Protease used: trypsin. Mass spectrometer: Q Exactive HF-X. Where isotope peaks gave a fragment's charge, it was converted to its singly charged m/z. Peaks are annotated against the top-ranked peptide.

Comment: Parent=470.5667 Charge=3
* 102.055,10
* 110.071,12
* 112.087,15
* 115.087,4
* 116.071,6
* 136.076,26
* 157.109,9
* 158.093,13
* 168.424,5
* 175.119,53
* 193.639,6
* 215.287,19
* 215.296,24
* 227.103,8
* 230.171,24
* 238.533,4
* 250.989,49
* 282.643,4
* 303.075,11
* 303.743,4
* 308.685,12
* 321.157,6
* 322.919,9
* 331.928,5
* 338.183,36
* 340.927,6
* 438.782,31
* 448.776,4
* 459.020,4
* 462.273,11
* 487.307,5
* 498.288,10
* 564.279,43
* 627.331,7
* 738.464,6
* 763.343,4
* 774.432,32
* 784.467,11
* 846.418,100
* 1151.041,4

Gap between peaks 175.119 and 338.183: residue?
A residue mass of 163.063, that of tyrosine (Y), matches the observed gap of 163.064.

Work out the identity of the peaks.
y1 +R 175.119, y2 +Y 338.183, y4 +PE 564.279, y4 2+ 282.643, b1 2+ +[TMT6plex]-R 193.639, b5 846.418, y1-H2O 157.109, y1-NH3 158.093, y2-NH3 321.157, b2-NH3 498.288, b3-NH3 627.331, int(PE) 227.103, immonium E 102.055, immonium R-NH3 112.087, immonium Y 136.076, whole tag 230.171

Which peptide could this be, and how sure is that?
[TMT6plex]-REESDPEYR
Chance of being right: 99%